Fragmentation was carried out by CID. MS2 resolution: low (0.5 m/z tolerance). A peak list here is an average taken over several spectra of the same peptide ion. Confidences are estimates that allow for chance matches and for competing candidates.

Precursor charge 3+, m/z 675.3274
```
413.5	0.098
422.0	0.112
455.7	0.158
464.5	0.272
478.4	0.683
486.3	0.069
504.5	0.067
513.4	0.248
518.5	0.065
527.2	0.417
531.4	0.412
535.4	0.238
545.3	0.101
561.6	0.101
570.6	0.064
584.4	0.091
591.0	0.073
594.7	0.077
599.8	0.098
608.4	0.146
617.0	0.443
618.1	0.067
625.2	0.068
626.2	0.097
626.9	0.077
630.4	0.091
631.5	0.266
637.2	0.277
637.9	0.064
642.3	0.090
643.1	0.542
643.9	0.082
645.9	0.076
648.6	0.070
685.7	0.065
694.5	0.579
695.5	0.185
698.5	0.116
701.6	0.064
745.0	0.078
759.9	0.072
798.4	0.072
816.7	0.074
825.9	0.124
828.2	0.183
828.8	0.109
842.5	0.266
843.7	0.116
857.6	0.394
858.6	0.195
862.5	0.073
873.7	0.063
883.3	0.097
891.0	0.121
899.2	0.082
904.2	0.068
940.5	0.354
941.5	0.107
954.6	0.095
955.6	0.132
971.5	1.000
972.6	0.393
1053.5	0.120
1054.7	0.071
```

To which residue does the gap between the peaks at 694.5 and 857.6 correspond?
It works out to 163.1, which fits tyrosine (Y) (residue mass 163.1).

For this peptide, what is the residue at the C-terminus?
That is lysine (K).

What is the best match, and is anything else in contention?
FHFLS(ph)NNINYYGTLIK
Estimated probability: 0.99

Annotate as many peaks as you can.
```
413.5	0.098 [?]
422.0	0.112 [b7-98^2+]
455.7	0.158 [?]
464.5	0.272 [?]
478.4	0.683 [b8-98^2+]
486.3	0.069 [y8^2+]
504.5	0.067 [?]
513.4	0.248 [y5-18]
518.5	0.065 [?]
527.2	0.417 [b8^2+]
531.4	0.412 [y5]
535.4	0.238 [b9-98^2+]
545.3	0.101 [b4]
561.6	0.101 [?]
570.6	0.064 [?]
584.4	0.091 [b9^2+]
591.0	0.073 [?]
594.7	0.077 [?]
599.8	0.098 [y10^2+]
608.4	0.146 [?]
617.0	0.443 [b10-98^2+]
618.1	0.067 [?]
625.2	0.068 [?]
626.2	0.097 [?]
626.9	0.077 [?]
630.4	0.091 [?]
631.5	0.266 [?]
637.2	0.277 [?]
637.9	0.064 [?]
642.3	0.090 [?]
643.1	0.542 [parent-98^3+]
643.9	0.082 [?]
645.9	0.076 [?]
648.6	0.070 [?]
685.7	0.065 [?]
694.5	0.579 [y6]
695.5	0.185 [y6 M+1]
698.5	0.116 [b11-98^2+]
701.6	0.064 [?]
745.0	0.078 [?]
759.9	0.072 [?]
798.4	0.072 [?]
816.7	0.074 [?]
825.9	0.124 [?]
828.2	0.183 [?]
828.8	0.109 [?]
842.5	0.266 [b7-98]
843.7	0.116 [?]
857.6	0.394 [y7]
858.6	0.195 [y7 M+1]
862.5	0.073 [?]
873.7	0.063 [?]
883.3	0.097 [b14^2+]
891.0	0.121 [?]
899.2	0.082 [?]
904.2	0.068 [?]
940.5	0.354 [b7]
941.5	0.107 [b7 M+1]
954.6	0.095 [?]
955.6	0.132 [b8-98]
971.5	1.000 [y8]
972.6	0.393 [y8 M+1]
1053.5	0.120 [b8]
1054.7	0.071 [?]
```

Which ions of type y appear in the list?
y5, y6, y7, y8 and y10.

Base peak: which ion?
At m/z 971.5: y8, corresponding to the last 8 residues (NYYGTLIK), charge 1+.